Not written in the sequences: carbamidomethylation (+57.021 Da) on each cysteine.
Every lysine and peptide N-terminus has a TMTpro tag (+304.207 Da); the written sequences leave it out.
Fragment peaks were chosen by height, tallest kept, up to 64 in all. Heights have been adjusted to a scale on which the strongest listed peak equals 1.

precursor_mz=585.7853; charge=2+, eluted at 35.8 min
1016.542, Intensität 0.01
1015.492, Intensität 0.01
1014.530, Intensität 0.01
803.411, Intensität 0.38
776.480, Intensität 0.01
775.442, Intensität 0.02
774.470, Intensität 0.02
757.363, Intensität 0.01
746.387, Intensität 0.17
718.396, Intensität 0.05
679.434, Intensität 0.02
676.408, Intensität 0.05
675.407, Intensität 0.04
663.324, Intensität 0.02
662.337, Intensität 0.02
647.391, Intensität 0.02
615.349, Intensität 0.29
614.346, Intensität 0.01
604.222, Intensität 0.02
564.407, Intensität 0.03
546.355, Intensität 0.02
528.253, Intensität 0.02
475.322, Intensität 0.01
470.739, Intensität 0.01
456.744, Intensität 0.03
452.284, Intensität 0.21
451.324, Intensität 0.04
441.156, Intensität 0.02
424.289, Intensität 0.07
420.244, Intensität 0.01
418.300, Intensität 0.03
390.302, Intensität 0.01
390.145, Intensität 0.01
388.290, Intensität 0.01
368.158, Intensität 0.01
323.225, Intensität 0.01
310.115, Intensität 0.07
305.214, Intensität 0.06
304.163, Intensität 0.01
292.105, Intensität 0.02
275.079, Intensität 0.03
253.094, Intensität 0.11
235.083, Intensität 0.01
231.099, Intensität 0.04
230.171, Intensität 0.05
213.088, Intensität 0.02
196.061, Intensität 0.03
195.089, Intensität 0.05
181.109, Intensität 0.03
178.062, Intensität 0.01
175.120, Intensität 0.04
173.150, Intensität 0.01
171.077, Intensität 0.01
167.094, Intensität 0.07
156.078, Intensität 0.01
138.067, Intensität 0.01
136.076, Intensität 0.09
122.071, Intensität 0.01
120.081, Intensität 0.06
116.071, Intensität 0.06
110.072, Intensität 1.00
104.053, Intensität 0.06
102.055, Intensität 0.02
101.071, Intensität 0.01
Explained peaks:
y1+: 116.071
y2+: 231.099
y3+: 368.158
b1+: 452.284
b2+: 615.349
b3+: 746.387
b4+: 803.411
b5++: 470.739
b6++: 528.253
y2-H2O+: 213.088
a1+: 424.289
a3+: 718.396
int. GH-CO: 167.094
int. GH: 195.089
int. HD: 253.094
int. GHD: 310.115
int. MGHD: 441.156
imm M: 104.053
imm H: 110.072
imm F: 120.081
imm Y: 136.076
tag ion: 305.214
Best match: FYMGHDP
Chance of being right: 0.95
Mods: only the fixed ones; Mass error: +5.1 ppm; Bonds covered: 6 of 6; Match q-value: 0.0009; Protein match: NADH dehydrogenase [ubiquinone] 1 alpha subcomplex subunit 6 (Ndufa6, Q9CQZ5); Protein positions: 125-131; Species: Mus musculus; Observed mass: 1169.556 Da; Stretches of unproven order: none

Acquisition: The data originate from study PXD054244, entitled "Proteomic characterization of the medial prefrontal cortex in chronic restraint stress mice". Biological source: Mus musculus. Sample details: material: medial prefrontal cortex. Protease used: trypsin. Run on Orbitrap Fusion Lumos.